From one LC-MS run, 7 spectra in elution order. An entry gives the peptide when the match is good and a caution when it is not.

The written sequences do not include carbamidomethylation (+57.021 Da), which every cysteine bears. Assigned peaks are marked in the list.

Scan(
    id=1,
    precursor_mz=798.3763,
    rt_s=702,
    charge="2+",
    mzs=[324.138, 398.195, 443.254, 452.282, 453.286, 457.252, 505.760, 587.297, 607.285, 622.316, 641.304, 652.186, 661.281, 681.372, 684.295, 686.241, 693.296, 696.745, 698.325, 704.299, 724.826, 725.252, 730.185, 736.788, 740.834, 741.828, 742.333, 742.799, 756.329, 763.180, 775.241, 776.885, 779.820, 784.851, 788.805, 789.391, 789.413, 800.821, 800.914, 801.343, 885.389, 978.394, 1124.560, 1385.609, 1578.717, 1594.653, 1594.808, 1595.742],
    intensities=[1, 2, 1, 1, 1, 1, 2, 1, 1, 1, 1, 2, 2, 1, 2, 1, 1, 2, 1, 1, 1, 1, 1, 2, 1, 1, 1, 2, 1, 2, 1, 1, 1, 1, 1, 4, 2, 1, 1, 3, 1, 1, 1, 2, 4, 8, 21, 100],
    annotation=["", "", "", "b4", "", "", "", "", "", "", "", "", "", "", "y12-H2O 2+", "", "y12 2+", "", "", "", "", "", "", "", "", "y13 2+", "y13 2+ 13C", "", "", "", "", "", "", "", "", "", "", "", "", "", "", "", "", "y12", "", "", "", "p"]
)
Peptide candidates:
  IPIQTCGTNGDYTR - toss-up
Precursor neutral mass: 1594.738 Da

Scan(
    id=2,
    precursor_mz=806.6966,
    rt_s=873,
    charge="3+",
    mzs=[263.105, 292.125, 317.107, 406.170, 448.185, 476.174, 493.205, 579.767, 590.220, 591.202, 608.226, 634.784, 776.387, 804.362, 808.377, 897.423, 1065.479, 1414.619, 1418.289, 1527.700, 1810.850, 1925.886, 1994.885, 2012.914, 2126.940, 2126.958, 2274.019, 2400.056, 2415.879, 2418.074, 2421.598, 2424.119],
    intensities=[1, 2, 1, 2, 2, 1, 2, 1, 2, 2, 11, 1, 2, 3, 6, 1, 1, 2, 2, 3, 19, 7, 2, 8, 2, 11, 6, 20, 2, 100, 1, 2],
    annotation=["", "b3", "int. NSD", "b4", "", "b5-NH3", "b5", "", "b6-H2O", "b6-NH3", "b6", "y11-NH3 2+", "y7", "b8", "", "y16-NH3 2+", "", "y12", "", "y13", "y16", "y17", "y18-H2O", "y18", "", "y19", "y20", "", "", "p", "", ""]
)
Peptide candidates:
  SGFNSDPVSLEQDEHSDNVSVR - very likely
Elemental formula: C99H152N30O41
Theoretical neutral mass: 2417.0731 Da
Matched intensity: 82%
Cleavages seen: 9 of 21
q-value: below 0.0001
Species: Akkermansia muciniphila
Precursor neutral mass: 2417.068 Da

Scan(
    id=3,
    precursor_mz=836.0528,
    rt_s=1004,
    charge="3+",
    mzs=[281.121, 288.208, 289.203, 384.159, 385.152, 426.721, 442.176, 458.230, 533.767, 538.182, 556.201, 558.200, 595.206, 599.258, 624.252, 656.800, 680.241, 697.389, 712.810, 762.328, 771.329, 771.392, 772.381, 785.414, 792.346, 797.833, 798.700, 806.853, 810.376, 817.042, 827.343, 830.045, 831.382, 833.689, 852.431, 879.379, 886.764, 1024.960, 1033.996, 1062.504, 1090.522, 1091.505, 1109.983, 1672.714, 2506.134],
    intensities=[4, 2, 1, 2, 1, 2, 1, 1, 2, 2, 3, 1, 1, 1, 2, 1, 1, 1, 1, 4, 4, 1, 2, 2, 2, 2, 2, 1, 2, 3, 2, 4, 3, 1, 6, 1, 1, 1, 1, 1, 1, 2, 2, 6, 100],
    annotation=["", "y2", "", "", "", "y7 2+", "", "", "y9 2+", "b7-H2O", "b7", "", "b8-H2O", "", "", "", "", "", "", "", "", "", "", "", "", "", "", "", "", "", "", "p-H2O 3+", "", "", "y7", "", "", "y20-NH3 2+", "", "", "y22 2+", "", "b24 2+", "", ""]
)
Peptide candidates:
  GGPDGGDGGDGGSVILEVDPHTNDLR - toss-up
Precursor neutral mass: 2505.137 Da

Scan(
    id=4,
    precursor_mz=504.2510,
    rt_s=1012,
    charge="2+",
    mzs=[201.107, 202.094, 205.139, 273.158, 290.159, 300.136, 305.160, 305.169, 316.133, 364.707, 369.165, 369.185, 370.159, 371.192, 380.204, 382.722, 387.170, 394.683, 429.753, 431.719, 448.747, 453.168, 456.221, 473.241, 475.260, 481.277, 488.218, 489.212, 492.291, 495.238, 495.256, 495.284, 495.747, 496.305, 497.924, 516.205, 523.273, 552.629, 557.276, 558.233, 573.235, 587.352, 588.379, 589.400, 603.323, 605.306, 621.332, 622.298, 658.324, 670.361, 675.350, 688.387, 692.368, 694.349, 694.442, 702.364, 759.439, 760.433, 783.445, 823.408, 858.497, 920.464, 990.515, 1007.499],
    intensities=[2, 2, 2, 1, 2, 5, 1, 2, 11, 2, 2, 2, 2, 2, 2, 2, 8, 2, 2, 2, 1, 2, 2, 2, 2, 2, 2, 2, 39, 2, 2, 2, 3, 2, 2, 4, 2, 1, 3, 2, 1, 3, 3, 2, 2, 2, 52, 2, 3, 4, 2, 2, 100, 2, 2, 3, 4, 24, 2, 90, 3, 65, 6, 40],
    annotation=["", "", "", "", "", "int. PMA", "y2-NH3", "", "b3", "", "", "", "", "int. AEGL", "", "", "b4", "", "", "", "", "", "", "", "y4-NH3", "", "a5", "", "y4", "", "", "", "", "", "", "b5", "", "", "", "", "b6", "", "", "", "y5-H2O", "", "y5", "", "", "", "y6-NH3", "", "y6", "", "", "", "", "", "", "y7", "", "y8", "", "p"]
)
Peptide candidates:
  SPMAEGLFR - near certain
Elemental formula: C44H70N12O13S
Theoretical neutral mass: 1006.4906 Da
Matched intensity: 78%
Cleavages seen: 6 of 8
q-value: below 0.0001
Species: Akkermansia muciniphila
Precursor neutral mass: 1006.487 Da

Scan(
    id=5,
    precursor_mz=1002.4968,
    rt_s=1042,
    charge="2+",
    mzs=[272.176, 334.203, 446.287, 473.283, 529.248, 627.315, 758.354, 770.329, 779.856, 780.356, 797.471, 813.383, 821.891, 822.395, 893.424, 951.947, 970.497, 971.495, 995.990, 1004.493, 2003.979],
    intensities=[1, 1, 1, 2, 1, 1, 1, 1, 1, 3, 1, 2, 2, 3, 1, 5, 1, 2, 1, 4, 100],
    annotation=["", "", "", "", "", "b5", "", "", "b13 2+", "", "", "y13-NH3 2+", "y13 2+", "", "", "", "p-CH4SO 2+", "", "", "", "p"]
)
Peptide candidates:
  VYVQHLM(ox)VQEGEELWK - toss-up
Precursor neutral mass: 2002.979 Da

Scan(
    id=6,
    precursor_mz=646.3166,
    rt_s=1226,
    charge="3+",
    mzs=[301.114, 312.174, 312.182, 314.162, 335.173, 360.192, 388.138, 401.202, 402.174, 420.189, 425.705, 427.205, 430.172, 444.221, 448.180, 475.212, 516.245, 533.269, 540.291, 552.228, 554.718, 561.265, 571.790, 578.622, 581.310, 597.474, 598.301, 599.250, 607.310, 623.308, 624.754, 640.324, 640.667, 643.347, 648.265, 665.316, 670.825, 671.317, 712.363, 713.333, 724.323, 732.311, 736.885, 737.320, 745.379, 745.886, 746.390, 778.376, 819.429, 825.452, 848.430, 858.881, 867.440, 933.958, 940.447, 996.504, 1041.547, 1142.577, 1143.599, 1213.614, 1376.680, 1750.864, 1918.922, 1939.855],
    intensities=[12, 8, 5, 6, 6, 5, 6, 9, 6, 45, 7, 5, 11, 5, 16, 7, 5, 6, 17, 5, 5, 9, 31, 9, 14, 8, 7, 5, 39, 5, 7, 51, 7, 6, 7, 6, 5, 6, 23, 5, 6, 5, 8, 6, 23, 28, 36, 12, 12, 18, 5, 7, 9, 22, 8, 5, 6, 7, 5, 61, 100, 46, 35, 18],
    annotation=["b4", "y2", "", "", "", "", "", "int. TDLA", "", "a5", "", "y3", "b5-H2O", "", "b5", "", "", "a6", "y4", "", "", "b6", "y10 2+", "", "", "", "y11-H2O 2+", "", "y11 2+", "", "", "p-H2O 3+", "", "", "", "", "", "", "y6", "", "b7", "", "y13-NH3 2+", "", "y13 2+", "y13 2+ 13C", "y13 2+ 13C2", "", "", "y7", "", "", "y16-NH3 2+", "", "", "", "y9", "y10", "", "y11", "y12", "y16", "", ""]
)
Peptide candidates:
  ADGGFLYATTDLATLDHR - near certain
Elemental formula: C85H129N23O29
Theoretical neutral mass: 1935.9327 Da
Matched intensity: 68%
Cleavages seen: 12 of 17
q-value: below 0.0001
Species: Akkermansia muciniphila
Precursor neutral mass: 1935.928 Da

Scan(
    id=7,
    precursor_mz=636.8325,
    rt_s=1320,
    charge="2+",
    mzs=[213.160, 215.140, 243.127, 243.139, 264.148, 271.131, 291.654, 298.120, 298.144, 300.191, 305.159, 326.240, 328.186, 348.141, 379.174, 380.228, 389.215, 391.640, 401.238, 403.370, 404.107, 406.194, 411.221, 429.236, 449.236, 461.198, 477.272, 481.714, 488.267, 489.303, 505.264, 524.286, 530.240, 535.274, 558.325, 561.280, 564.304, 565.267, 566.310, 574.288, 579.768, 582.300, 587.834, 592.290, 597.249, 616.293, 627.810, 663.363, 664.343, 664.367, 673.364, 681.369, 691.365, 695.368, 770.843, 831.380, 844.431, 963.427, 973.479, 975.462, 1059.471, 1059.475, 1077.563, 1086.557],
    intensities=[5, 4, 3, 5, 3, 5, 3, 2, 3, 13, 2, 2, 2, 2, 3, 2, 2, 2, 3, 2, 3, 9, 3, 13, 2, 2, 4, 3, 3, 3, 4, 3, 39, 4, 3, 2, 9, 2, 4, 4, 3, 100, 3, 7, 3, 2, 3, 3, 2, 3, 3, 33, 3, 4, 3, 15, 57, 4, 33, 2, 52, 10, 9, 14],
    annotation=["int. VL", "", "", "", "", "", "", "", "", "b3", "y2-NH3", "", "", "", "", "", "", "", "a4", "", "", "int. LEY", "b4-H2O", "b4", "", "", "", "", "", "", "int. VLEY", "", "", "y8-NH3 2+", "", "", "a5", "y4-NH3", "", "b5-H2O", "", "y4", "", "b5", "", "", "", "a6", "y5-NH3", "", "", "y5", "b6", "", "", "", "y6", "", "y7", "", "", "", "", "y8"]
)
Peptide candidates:
  SVLEYVPYFR - near certain
Elemental formula: C62H89N13O16
Theoretical neutral mass: 1271.6550 Da
Matched intensity: 58%
Cleavages seen: 5 of 9
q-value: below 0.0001
Precursor neutral mass: 1271.650 Da

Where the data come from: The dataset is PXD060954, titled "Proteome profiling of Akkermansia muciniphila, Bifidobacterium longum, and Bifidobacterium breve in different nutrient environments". Sample: Akkermansia muciniphila ATCC BAA-835. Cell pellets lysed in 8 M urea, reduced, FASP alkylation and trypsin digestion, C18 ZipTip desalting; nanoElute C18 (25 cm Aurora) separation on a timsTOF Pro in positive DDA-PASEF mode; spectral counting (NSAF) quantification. The sample: strain: ATCC BAA-835; treatment: monoculture; medium: BHI base medium; material: cell pellet; time: 24 h. Proteolytic enzyme: trypsin. The instrument used was timsTOF Pro.